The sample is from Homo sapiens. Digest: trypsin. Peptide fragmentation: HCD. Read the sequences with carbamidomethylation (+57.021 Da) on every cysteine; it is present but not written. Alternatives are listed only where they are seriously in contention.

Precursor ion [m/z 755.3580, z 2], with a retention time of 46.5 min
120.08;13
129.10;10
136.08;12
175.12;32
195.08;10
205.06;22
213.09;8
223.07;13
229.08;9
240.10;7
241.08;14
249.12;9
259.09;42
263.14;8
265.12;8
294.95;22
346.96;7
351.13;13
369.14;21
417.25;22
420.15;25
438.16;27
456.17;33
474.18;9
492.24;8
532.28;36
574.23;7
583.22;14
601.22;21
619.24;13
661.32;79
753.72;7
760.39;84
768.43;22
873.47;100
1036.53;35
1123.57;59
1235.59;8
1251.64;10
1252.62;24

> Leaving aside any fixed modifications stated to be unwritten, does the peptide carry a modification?
Yes, specifically acetylation on the N-terminus.

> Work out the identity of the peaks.
  175.12 y1 +R
  417.25 y3 +LE
  532.28 y4 +D
  661.32 y5 +E
  760.39 y6 +V
  873.47 y7 +L
  1036.53 y8 +Y
  1123.57 y9 +S
  1251.64 y10 +Q
  259.09 b2 +(+42.01)-ES
  474.18 b4 +QS
  241.08 b2-18
  369.14 b3-18
  456.17 b4-18
  619.24 b5-18
  136.08 imm. Y

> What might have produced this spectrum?
(+42.01)-ESQSYLVEDLER
Estimated probability: 99%
Lower-ranked matches: none in contention

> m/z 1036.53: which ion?
The peak at m/z 1036.53 is assigned to y8, which represents the last 8 residues (YLVEDLER), charge 1+.

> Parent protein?
Apoptosis-associated speck-like protein containing a CARD (PYCARD, Q9ULZ3), residues 183 to 194.